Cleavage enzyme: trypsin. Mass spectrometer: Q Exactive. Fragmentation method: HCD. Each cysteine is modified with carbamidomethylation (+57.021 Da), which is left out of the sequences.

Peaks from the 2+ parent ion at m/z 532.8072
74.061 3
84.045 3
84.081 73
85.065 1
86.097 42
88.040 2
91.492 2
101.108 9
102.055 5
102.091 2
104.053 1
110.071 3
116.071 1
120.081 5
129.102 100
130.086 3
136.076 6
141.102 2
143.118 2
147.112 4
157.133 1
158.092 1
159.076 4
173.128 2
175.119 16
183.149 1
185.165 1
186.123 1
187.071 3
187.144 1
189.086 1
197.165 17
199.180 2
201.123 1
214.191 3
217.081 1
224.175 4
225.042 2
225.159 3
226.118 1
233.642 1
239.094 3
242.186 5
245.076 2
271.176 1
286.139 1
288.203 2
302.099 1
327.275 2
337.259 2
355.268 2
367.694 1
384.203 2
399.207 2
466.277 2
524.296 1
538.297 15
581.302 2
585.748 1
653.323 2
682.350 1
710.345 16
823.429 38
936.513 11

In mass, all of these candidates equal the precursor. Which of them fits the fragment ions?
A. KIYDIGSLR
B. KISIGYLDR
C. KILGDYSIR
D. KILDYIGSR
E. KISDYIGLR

Choose C, KILGDYSIR.

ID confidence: confident
Identified fragments: 175.119: y1, 288.203: y2, 538.297: y4, 653.323: y5, 710.345: y6, 823.429: y7, 936.513: y8, 242.186: b2, 355.268: b3, 158.092: y1-NH3, 271.176: y2-NH3, 224.175: b2-H2O, 225.159: b2-NH3, 337.259: b3-H2O, 101.108: a1, 214.191: a2, 327.275: a3, 524.296: p-NH3++, 173.128: int SI-CO, 201.123: int SI, 286.139: int LGD, 84.081: Imm-K-NH3, 86.097: Imm-L/I, 88.040: Imm-D, 136.076: Imm-Y